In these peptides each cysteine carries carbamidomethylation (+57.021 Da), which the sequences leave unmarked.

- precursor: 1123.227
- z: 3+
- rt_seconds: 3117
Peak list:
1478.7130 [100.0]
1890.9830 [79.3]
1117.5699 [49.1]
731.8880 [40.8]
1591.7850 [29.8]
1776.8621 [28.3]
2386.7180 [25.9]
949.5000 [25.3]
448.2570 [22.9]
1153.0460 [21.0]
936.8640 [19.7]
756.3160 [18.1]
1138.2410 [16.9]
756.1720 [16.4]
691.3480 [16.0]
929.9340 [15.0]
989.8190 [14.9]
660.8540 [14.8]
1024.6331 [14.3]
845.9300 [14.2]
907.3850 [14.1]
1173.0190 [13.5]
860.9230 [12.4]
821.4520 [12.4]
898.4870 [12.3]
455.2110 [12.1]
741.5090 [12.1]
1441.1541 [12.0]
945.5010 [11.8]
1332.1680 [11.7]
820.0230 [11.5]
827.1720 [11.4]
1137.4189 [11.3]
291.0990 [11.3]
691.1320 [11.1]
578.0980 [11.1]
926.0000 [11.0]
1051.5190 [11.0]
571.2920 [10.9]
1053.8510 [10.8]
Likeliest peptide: FVAYNLLQNASVAAEGQLPSCQDTGTAIVMAK
How sure: 0.60
Measured neutral mass: 3366.659 Da
Peaks accounted for: y4 (448.2570), b6-17 (691.3480), b7 (821.4520), b8 (949.5000), b10-17 (1117.5699), y23^2 (1153.0460), b15 (1591.7850), b17 (1776.8621)

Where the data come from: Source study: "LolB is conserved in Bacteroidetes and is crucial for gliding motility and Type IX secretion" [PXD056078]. Origin (species): Flavobacterium johnsoniae. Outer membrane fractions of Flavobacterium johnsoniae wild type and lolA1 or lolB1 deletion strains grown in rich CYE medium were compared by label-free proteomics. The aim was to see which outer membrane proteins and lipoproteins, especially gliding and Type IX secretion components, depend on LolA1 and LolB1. Proteolytic enzyme: trypsin. Tandem mass spectra were obtained on timsTOF Pro.